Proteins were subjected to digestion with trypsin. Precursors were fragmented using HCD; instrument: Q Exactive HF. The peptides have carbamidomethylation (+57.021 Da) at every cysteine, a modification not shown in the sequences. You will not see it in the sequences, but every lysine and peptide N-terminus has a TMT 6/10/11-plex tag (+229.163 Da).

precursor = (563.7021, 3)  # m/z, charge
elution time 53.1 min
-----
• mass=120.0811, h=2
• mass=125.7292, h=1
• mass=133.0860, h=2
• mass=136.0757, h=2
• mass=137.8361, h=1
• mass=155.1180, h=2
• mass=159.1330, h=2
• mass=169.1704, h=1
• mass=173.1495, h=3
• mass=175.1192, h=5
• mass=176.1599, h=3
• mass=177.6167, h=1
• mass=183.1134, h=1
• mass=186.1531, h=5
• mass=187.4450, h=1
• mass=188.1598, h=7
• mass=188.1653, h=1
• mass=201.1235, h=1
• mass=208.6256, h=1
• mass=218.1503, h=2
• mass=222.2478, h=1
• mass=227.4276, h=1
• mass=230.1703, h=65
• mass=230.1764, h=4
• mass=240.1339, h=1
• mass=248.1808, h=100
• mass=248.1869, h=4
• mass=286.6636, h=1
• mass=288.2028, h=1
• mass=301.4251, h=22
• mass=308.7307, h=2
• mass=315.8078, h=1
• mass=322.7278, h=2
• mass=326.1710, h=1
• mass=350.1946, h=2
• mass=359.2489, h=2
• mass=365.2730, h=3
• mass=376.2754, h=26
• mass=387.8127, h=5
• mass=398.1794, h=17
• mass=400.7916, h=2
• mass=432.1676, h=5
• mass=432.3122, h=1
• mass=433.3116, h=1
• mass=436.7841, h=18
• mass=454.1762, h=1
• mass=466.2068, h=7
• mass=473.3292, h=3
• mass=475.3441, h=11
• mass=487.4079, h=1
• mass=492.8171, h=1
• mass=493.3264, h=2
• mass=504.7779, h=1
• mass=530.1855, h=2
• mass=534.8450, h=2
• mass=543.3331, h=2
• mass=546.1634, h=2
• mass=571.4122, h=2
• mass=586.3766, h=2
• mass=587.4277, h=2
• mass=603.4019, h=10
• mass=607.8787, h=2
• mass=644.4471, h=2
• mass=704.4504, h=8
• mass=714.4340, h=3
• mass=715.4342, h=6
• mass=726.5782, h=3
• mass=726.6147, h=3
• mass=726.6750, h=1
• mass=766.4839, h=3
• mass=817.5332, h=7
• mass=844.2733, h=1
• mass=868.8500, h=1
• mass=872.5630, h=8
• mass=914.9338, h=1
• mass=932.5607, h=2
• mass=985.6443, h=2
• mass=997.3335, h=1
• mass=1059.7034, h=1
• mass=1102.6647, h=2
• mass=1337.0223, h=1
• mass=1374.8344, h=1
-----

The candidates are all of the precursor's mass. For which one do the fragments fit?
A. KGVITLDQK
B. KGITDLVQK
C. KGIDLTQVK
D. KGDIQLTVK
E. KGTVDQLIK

Answer: C, KGIDLTQVK.

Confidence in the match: 99%
Identified fragments: cleaved tag at 230.1703, b2++ at 322.7278, y1-NH3 at 359.2489, y1 at 376.2754, b4++ at 436.7841, y2 at 475.3441, b5++ at 493.3264, b6-H2O++ at 534.8450, y3-NH3 at 586.3766, b1 at 587.4277, y3 at 603.4019, b7++ at 607.8787, b2 at 644.4471, y4 at 704.4504, y5 at 817.5332, b4 at 872.5630, y6 at 932.5607, b5 at 985.6443, y8 at 1102.6647